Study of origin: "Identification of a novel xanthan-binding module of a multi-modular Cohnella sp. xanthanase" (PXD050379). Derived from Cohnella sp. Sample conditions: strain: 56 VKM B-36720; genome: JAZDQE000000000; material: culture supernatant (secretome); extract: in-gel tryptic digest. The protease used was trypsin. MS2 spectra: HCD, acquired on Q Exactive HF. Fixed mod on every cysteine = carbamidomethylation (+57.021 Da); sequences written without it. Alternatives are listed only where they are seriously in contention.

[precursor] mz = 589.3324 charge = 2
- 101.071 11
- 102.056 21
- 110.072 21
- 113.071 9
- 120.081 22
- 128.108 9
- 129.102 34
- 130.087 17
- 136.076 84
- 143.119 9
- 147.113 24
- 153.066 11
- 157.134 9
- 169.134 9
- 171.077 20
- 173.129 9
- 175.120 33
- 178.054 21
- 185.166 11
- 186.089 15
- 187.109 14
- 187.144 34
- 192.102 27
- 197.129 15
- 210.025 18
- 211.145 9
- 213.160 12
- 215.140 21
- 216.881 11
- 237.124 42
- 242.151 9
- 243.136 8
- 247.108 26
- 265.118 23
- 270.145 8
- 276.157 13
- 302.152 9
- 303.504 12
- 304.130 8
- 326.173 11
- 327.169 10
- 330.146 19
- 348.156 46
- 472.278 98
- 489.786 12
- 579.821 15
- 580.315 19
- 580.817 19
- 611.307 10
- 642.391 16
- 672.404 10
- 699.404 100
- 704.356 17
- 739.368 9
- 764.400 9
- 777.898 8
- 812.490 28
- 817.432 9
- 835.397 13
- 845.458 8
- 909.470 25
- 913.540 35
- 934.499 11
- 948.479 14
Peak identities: 102.056 (Imm-E) | 129.102 (y1-H2O) | 130.087 (y1-NH3) | 136.076 (Imm-Y) | 147.113 (y1) | 169.134 (internal PV-CO) | 187.144 (internal TI-CO) | 197.129 (internal PV) | 211.145 (internal IP) | 215.140 (internal TI) | 237.124 (a2) | 247.108 (b2-H2O) | 265.118 (b2) | 276.157 (y2) | 326.173 (internal PVE) | 348.156 (b3-H2O) | 472.278 (y4) | 580.315 (precursor-H2O++) | 580.817 (precursor-NH3++) | 642.391 (y6) | 699.404 (y7) | 812.490 (y8) | 913.540 (y9)
Proposed peptide: YTTIGGIPVEK
Certainty: secure
Modifications: none; Formula: C54H88N12O17; Calculated mass: 1176.6390 Da; Error: +9.5 ppm; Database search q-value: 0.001; Observed mass: 1176.650 Da; Order not fixed by the main ion series: Y1-T2, G6-I7, P8-V9